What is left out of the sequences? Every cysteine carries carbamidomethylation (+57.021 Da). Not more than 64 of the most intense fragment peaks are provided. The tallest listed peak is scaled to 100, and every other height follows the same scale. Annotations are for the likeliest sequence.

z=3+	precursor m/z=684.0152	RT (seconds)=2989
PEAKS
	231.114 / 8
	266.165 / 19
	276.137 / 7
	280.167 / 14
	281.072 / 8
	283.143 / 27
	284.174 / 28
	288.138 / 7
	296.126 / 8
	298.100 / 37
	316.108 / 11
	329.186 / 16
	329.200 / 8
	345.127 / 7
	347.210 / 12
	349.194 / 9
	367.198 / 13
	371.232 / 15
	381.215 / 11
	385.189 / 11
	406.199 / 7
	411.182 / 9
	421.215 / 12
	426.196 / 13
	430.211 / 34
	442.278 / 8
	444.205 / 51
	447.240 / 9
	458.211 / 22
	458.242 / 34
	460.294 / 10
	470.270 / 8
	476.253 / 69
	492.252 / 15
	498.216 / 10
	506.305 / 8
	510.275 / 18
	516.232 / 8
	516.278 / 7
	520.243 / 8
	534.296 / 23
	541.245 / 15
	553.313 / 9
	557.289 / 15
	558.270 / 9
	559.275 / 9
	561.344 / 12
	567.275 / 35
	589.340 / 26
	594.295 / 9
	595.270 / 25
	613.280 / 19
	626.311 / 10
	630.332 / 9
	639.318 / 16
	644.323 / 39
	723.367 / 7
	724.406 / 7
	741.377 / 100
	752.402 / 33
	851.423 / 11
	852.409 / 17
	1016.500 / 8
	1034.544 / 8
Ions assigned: 284.17 [y2 +HK], 444.21 [y3 +C], 557.29 [y4 +L], 644.32 [y5 +S], 741.38 [y6 +P], 1016.50 [y8 +FQ], 347.21 [b3 +FAK], 476.25 [b4 +E], 589.34 [b5 +I], 752.40 [b6 +Y], 1034.54 [b9 +PGQ], 266.17 [y2-H2O], 426.20 [y3-H2O], 626.31 [y5-H2O], 723.37 [y6-H2O], 851.42 [y7-H2O], 329.20 [b3-H2O], 458.24 [b4-H2O], 561.34 [a5], 724.41 [a6], 276.14 [internal-QF], 283.14 [internal-PGQ], 298.10 [internal-CH], 329.19 [internal-AKE], 371.23 [internal-KEI], 406.20 [internal-EIY], 411.18 [internal-LCH], 430.21 [internal-PGQF], 458.21 [internal-PSLC], 498.22 [internal-SLCH], 534.30 [internal-KEIY], 558.27 [internal-PGQFQ], 595.27 [internal-PSLCH]
Call: FAKEIYPGQFQPSLCHK
Confidence: 99%
Modifications: only the fixed ones; Calculated monoisotopic mass: 2049.0142 Da; Share of listed intensity explained: 68%; Backbone bonds with an ion: 10 of 16; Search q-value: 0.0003; Protein match: NAD-dependent protein deacetylase sirtuin-1 (SIRT1, Q96EB6); Residues: 312-328; Precursor neutral mass: 2049.024 Da

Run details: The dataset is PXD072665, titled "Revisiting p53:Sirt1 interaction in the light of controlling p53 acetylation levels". This sample is of Homo sapiens origin. Recorded for this sample: material: recombinant Sirt1; treatment: DSBU cross-linking; extract: AspN and trypsin digest. Protein digestion was performed with trypsin.